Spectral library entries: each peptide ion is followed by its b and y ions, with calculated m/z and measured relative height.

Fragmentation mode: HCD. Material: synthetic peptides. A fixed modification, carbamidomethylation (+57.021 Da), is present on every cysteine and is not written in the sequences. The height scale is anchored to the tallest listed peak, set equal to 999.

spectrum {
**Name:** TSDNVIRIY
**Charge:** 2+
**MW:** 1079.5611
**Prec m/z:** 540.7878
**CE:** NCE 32
peak,mz,Abundance,annotation
1,182.081,119,y1
2,189.087,281,b2
3,295.165,92,y2
4,304.114,74,b3
5,393.709,73,b7 2+
6,418.157,115,b4
7,451.266,428,y3
8,490.264,10,y8 2+
9,517.225,98,b5
10,564.350,999,y4
11,663.419,350,y5
12,777.462,532,y6
13,786.410,138,b7
14,892.489,955,y7
15,899.495,35,b8
16,979.521,260,y8
}

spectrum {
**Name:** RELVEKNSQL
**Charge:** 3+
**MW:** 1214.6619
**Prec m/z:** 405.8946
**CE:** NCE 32
peak,mz,Abundance,annotation
1,132.102,219,y1
2,286.151,417,b2
3,378.224,24,b6 2+
4,399.235,999,b3
5,435.246,113,b7 2+
6,461.235,28,y4
7,478.762,178,b8 2+
8,498.303,396,b4
9,542.791,12,b9 2+
10,589.330,24,y5
11,627.346,440,b5
12,718.373,17,y6
13,755.441,169,b6
14,869.484,13,b7
}

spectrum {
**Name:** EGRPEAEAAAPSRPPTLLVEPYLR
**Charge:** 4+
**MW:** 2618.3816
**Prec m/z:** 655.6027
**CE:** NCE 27
peak,mz,Abundance,annotation
1,175.119,21,y1
2,187.071,1,b2
3,274.663,32,y4 2+
4,288.203,7,y2
5,320.656,3,b6 2+
6,339.184,2,y5 2+
7,343.172,8,b3
8,385.177,47,b7 2+
9,388.719,5,y6 2+
10,420.696,217,b8 2+
11,440.225,3,b4
12,445.261,9,y7 2+
13,451.266,7,y3
14,456.215,228,b9 2+
15,491.733,82,b10 2+
16,540.259,3,b11 2+
17,546.651,53,y14 3+
18,548.319,188,y4
19,569.268,9,b5
20,570.330,4,y15 3+
21,577.632,2,b17 3+
22,617.688,2,y17 3+
23,640.305,33,b6
24,649.379,16,y11 2+
25,661.826,6,b13 2+
26,677.362,97,y5
27,727.430,5,y12 2+
28,769.348,89,b7
29,770.946,20,y13 2+
30,776.430,82,y6
31,809.403,25,b16 2+
32,819.472,999,y14 2+
33,840.385,131,b8
34,854.991,170,y15 2+
35,865.945,96,b17 2+
36,889.514,20,y7
37,890.509,95,y16 2+
38,911.422,121,b9
39,922.487,81,b18 2+
40,926.028,24,y17 2+
41,972.021,18,b19 2+
42,982.459,61,b10
43,990.549,3,y18 2+
44,1002.598,2,y8
45,1036.542,8,b20 2+
46,1103.646,2,y9
47,1297.751,10,y11
}

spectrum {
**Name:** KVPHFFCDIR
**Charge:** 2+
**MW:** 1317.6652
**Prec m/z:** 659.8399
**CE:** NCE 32
peak,mz,Abundance,annotation
1,175.119,118,y1
2,228.171,55,b2
3,288.203,895,y2
4,403.230,13,y3
5,462.282,14,b4
6,497.732,465,y7 2+
7,546.258,999,y8 2+
8,563.261,37,y4
9,595.792,45,y9 2+
10,609.351,9,b5
11,710.329,234,y5
12,857.397,601,y6
13,994.456,127,y7
14,1031.477,94,b8
15,1091.509,449,y8
16,1144.561,11,b9
17,1190.578,19,y9
}

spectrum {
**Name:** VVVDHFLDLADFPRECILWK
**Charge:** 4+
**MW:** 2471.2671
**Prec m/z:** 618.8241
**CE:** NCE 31
peak,mz,Abundance,annotation
1,147.113,192,y1
2,199.144,362,b2
3,333.192,226,y2
4,446.276,49,y3
5,550.298,42,b5
6,551.297,87,y8 2+
7,624.832,398,y9 2+
8,682.345,203,y10 2+
9,687.352,344,y16 3+
10,697.367,71,b6
11,717.864,177,y11 2+
12,725.695,179,y17 3+
13,758.717,999,y18 3+
14,774.406,157,y12 2+
15,791.740,501,y19 3+
16,831.919,229,y13 2+
17,888.461,226,y14 2+
18,925.478,134,b8
19,961.995,239,y15 2+
}

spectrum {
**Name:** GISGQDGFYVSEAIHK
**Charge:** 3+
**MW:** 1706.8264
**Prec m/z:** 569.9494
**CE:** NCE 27
peak,mz,Abundance,annotation
1,147.113,45,y1
2,171.113,293,b2
3,258.145,50,b3
4,284.172,100,y2
5,299.171,3,y5 2+
6,315.166,5,b4
7,342.687,26,y6 2+
8,392.222,22,y7 2+
9,397.256,31,y3
10,443.225,5,b5
11,468.293,48,y4
12,473.753,32,y8 2+
13,547.287,7,y9 2+
14,575.798,59,y10 2+
15,597.336,41,y5
16,615.273,4,b7
17,633.312,115,y11 2+
18,684.367,303,y6
19,697.341,69,y12 2+
20,725.852,186,y13 2+
21,762.342,20,b8
22,769.368,999,y14 2+
23,783.436,173,y7
24,925.405,14,b9
25,946.499,193,y8
26,1093.568,40,y9
27,1150.589,67,y10
28,1265.616,68,y11
}

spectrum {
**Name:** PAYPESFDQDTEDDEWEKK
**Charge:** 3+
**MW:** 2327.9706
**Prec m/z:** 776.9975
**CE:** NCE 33
peak,mz,Abundance,annotation
1,147.113,160,y1
2,169.097,999,b2
3,275.208,259,y2
4,332.160,382,b3
5,404.250,112,y3
6,429.213,35,b4
7,475.217,51,y7 2+
8,558.256,99,b5
9,590.330,135,y4
10,645.288,91,b6
11,647.775,32,y10 2+
12,719.372,113,y5
13,834.399,157,y6
14,886.368,87,y14 2+
15,907.383,83,b8
16,949.426,153,y7
17,950.890,42,y15 2+
18,999.416,329,y16 2+
19,1078.469,144,y8
20,1080.948,56,y17 2+
21,1179.516,185,y9
22,1294.543,179,y10
}

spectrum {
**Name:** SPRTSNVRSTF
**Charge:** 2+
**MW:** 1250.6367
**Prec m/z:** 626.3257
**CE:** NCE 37
peak,mz,Abundance,annotation
1,166.086,406,y1
2,185.092,149,b2
3,267.134,144,y2
4,449.746,343,b8 2+
5,493.262,176,b9 2+
6,510.267,155,y4
7,534.283,133,y9 2+
8,543.786,368,b10 2+
9,582.810,243,y10 2+
10,609.336,177,y5
11,643.316,521,b6
12,742.384,311,b7
13,810.410,553,y7
14,911.458,999,y8
}

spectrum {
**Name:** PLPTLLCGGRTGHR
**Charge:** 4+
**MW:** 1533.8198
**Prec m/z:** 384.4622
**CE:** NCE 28
peak,mz,Abundance,annotation
1,175.119,115,y1
2,211.144,78,b2
3,247.469,3,y7 3+
4,300.812,57,y8 3+
5,308.197,10,b3
6,338.507,26,y9 3+
7,342.188,19,y6 2+
8,369.199,17,y3
9,370.699,354,y7 2+
10,409.245,117,b4
11,450.714,999,y8 2+
12,470.247,23,y4
13,507.257,261,y9 2+
14,522.329,136,b5
15,533.297,40,b10 2+
16,563.799,44,y10 2+
17,614.322,54,y11 2+
18,635.413,23,b6
}